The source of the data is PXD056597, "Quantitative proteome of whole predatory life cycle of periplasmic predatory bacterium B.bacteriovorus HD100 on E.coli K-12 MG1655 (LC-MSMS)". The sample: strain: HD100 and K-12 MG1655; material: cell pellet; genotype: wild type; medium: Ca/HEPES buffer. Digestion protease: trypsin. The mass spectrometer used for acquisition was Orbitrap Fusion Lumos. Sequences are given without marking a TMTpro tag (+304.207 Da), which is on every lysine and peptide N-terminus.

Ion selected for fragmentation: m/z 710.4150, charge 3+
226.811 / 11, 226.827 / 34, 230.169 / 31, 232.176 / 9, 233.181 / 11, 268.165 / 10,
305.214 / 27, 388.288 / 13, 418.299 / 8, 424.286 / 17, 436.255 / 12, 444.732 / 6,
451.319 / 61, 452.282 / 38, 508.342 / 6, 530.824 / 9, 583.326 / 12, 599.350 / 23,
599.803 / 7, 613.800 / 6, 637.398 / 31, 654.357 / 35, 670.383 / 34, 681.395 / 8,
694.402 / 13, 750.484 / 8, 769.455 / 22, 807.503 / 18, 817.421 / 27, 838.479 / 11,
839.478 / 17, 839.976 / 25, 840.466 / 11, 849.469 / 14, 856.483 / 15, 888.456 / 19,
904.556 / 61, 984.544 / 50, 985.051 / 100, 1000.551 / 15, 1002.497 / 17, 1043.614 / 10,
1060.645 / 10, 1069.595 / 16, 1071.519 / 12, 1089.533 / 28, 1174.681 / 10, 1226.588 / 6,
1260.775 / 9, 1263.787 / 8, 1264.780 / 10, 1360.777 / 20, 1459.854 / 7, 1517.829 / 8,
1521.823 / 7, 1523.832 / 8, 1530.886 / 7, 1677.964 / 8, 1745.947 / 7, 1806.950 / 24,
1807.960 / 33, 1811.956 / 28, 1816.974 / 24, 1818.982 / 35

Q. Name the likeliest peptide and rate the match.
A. FFAVSVNPIRNEK, 0.99

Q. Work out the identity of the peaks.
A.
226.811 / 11 unknown, 226.827 / 34 unknown, 230.169 / 31 unknown, 232.176 / 9 unknown, 233.181 / 11 unknown, 268.165 / 10 unknown,
305.214 / 27 intact tag, 388.288 / 13 unknown, 418.299 / 8 unknown, 424.286 / 17 a1, 436.255 / 12 unknown, 444.732 / 6 unknown,
451.319 / 61 y1, 452.282 / 38 b1, 508.342 / 6 unknown, 530.824 / 9 y6 2+, 583.326 / 12 unknown, 599.350 / 23 b2,
599.803 / 7 unknown, 613.800 / 6 unknown, 637.398 / 31 unknown, 654.357 / 35 unknown, 670.383 / 34 b3, 681.395 / 8 unknown,
694.402 / 13 y3, 750.484 / 8 unknown, 769.455 / 22 b4, 807.503 / 18 unknown, 817.421 / 27 unknown, 838.479 / 11 b5-H2O,
839.478 / 17 y12 2+, 839.976 / 25 y12 2+ iso1, 840.466 / 11 unknown, 849.469 / 14 unknown, 856.483 / 15 b5, 888.456 / 19 unknown,
904.556 / 61 unknown, 984.544 / 50 unknown, 985.051 / 100 unknown, 1000.551 / 15 unknown, 1002.497 / 17 unknown, 1043.614 / 10 y6-NH3,
1060.645 / 10 y6, 1069.595 / 16 b7, 1071.519 / 12 unknown, 1089.533 / 28 unknown, 1174.681 / 10 y7, 1226.588 / 6 unknown,
1260.775 / 9 unknown, 1263.787 / 8 unknown, 1264.780 / 10 unknown, 1360.777 / 20 y9, 1459.854 / 7 y10, 1517.829 / 8 unknown,
1521.823 / 7 unknown, 1523.832 / 8 unknown, 1530.886 / 7 y11, 1677.964 / 8 y12, 1745.947 / 7 unknown, 1806.950 / 24 unknown,
1807.960 / 33 unknown, 1811.956 / 28 unknown, 1816.974 / 24 unknown, 1818.982 / 35 unknown
Likely also present: MFAYANSHPGLWK (3+, m/z 710.72): y2 637.398, b3 654.357, y3 750.484, y4 807.503, b4 817.421, b5 888.456, y5 904.556, b6 1002.497, b7 1089.533, b8 1226.588